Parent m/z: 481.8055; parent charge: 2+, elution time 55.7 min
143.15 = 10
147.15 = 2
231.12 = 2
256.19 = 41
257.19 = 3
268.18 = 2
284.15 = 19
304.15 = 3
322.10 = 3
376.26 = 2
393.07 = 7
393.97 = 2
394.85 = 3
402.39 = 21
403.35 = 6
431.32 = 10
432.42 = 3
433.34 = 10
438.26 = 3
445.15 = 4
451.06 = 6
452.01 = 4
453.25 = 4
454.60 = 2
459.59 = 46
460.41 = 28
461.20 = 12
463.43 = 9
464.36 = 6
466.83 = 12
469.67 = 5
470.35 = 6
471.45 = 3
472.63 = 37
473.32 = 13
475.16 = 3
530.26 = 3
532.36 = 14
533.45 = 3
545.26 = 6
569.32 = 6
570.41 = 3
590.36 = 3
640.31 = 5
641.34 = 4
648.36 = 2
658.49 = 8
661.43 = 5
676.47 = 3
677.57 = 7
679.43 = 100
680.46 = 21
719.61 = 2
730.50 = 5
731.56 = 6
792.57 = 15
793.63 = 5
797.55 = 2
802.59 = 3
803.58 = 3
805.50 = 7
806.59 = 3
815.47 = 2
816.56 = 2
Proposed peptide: (+57.02)-ILFVGTKK [80%] or another sequence or form [20%]
Neutral mass: 961.596 Da
Peak assignments:
147.15	y1 +K
376.26	y3 +TK
433.34	y4 +G
532.36	y5 +V
679.43	y6 +F
792.57	y7 +L
284.15	b2 +(+57.02)-IL
431.32	b3 +F
816.56	b7
661.43	y6-H2O
569.32	b5-H2O
143.15	a1
256.19	a2
472.63	precursor-H2O 2+
432.42	b3 isotope
533.45	y5 isotope
680.46	y6 isotope
793.63	y7 isotope

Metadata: Sample source (organism): Bacillus subtilis subsp. subtilis str. 168. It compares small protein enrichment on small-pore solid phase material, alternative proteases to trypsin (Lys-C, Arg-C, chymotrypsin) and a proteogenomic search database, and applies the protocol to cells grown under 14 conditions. The sample: strain: 168 trp+; material: cells; extract: Lys-C digest; method: LTQ Orbitrap Elite, CID. The protease here was trypsin. Which fragmentation method? CID. Fragments were measured at unit resolution, so match them within 0.5 m/z.